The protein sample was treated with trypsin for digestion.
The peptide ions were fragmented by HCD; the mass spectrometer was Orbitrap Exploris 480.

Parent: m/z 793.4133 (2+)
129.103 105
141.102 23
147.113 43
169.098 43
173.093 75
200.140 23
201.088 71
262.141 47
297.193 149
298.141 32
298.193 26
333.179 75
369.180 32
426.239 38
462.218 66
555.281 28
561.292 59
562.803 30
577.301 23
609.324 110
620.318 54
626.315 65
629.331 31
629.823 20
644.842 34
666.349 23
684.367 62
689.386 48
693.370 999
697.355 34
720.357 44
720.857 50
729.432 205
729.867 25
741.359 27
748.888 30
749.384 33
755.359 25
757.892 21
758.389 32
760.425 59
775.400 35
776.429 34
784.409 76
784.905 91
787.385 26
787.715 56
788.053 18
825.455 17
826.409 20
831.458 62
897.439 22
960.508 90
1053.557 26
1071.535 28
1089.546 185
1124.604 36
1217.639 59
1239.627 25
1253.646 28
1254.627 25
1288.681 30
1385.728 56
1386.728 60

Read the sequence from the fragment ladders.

Precursor neutral mass is 1584.812 Da (m/z 793.4133, charge state 2+).

The y ladder begins at 19.018 (water plus a proton) and is read from the C-terminus:
y1 147.113: +128.095 = K
y2 262.141: +115.028 = D
y3 333.179: +71.038 = A
y4 462.218: +129.039 = E
y5 561.292: +99.074 = V
y6 689.386: +128.094 = K
y7 760.425: +71.039 = A
y8 831.458: +71.033 = A
y9 960.508: +129.050 = E
y10 1089.546: +129.038 = E
y11 1217.639: +128.093 = K
y12 1288.681: +71.042 = A
y13 1385.728: +97.047 = P
Step from the last y ion to MH+: 200.09 = a gap, perhaps A + E

b-ion ladder, read starting at the N-terminus, from a single proton (1.007):
b2 201.088: +200.081 = a gap, perhaps A + E, or C + P
b3 298.141: +97.053 = P
b4 369.180: +71.039 = A
b6 626.315: +257.135 = a gap, perhaps A + W, or E + K, or R + T
b7 755.359: +129.044 = E
b8 826.409: +71.050 = A
b9 897.439: +71.030 = A
b11 1124.604: +227.165 = a gap, perhaps K + V
b12 1253.646: +129.042 = E
From the last b ion to the whole peptide (MH+ - H2O): 314.16 = a gap, perhaps K + W

Combined: <gap 200.081>PAKEEAAKVEADK. These steps give only the mass of each gap.

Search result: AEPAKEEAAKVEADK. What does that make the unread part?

- AE: calculated 200.080, observed 200.081
Whole peptide: calculated 1584.800 Da, measured 1584.812.

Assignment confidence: 99%
Annotated peaks: y1-H2O at 129.103; internal-PA-CO at 141.102; y1 at 147.113; internal-PA at 169.098; a2 at 173.093; internal-AK at 200.140; b2 at 201.088; y2 at 262.141; internal-PAK at 297.193; b3 at 298.141; y3 at 333.179; b4 at 369.180; internal-EPAK at 426.239; y4 at 462.218; internal-PAKEE at 555.281; y5 at 561.292; b11(2+) at 562.803; y11(2+) at 609.324; b6 at 626.315; y12(2+) at 644.842; y13-H2O(2+) at 684.367; y6 at 689.386; y13(2+) at 693.370; b14(2+) at 720.357; b14(2+)+i at 720.857; y14-H2O(2+) at 748.888; y14-NH3(2+) at 749.384; b7 at 755.359; y14(2+) at 757.892; y14(2+)+i at 758.389; y7 at 760.425; precursor-H2O(2+) at 784.409; precursor-NH3(2+) at 784.905; b8 at 826.409; y8 at 831.458; b9 at 897.439; y9 at 960.508; y10-H2O at 1071.535; y10 at 1089.546; b11 at 1124.604; y11 at 1217.639; b12 at 1253.646; y12 at 1288.681; y13 at 1385.728; y13+i at 1386.728